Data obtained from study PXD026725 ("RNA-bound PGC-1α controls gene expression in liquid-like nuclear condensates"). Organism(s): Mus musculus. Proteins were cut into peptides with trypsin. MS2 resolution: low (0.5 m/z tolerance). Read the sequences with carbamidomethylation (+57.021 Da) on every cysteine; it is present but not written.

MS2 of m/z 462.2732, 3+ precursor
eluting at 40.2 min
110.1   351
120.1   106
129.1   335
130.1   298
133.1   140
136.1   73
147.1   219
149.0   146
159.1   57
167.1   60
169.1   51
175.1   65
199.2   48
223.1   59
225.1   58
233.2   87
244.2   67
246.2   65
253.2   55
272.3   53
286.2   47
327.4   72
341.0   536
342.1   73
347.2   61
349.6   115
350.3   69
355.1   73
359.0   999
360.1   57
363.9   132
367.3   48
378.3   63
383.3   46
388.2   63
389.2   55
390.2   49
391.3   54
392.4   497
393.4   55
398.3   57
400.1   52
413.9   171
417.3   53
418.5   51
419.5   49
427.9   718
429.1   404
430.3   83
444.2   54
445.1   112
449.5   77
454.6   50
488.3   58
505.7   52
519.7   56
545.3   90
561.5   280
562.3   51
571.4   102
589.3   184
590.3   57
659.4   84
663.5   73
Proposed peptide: IRFATHGAALTVK (high, 99%)
Chemical formula: C63H105N19O16
Share of listed intensity explained: 37%
Protein: Paraspeckle component 1 (Pspc1, Q8R326)
Position in protein: 148-160
Protein's organism: Mus musculus
Observed mass: 1383.798 Da
Assigned peaks:
immonium H: 110.1
immonium F: 120.1
y1-H2O: 129.1
y1: 147.1
y2: 246.2
y3: 347.2
b6^2+: 363.9
b7^2+: 392.4
b12^3+: 413.9
b3: 417.3
b8^2+: 427.9
b4: 488.3
b5-H2O: 571.4
b5: 589.3
b5 isotope: 590.3
y7: 659.4